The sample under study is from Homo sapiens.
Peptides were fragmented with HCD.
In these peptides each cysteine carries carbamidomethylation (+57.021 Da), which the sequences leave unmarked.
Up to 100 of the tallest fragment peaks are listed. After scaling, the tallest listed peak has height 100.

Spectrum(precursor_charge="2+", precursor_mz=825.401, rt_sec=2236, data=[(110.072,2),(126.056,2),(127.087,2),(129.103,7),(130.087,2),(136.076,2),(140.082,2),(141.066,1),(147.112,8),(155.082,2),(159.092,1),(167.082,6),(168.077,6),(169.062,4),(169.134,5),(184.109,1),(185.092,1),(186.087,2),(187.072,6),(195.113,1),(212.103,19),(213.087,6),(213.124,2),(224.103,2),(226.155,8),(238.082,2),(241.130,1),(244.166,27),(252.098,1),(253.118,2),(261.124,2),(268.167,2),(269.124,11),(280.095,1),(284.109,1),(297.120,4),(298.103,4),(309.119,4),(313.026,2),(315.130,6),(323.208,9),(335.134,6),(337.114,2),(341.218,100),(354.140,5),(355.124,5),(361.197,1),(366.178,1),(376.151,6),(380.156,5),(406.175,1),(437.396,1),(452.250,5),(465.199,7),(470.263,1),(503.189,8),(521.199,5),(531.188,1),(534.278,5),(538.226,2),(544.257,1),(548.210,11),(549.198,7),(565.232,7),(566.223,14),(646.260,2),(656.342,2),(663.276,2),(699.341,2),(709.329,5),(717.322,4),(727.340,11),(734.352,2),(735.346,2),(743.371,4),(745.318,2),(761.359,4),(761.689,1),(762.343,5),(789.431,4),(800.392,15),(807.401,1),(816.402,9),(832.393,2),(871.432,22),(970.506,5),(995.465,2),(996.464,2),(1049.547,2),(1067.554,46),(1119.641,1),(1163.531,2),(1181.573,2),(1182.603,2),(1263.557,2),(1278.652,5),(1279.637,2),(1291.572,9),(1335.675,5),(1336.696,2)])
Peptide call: QGEGPNPVAGSWEPPK
Chance of being right: 99%
PTMs: none | Share of listed intensity explained: 72% | Bonds covered: 14 of 15 | Species: Homo sapiens | Stretches of unproven order: P5-N6
Fragment annotation: 127.09 = internal GP-CO, 129.10 = y1-H2O, 130.09 = y1-NH3, 147.11 = y1, 155.08 = internal GP, 159.09 = Imm-W, 168.08 = b2-H2O, 169.06 = b2-NH3, 184.11 = internal PN-CO, 186.09 = b2, 187.07 = internal GE, 195.11 = internal PP, 212.10 = internal PN, 226.16 = y2-H2O, 244.17 = y2, 268.17 = internal PVA, 269.12 = internal GPN, 297.12 = b3-H2O, 298.10 = b3-NH3, 315.13 = b3, 323.21 = y3-H2O, 341.22 = y3, 354.14 = b4-H2O, 355.12 = b4-NH3, 366.18 = internal GPNP, 452.25 = y4-H2O, 470.26 = y4, 534.28 = y10^2+, 565.23 = b6-H2O, 566.22 = b6-NH3, 656.34 = y5, 663.28 = b7-NH3, 743.37 = y6, 761.36 = y15^2+, 762.34 = b8-NH3, 800.39 = y7, 816.40 = parent-H2O^2+, 832.39 = b9-H2O, 871.43 = y8, 970.51 = y9, 1049.55 = y10-H2O, 1067.55 = y10, 1278.65 = y12, 1291.57 = b13-H2O, 1335.68 = y13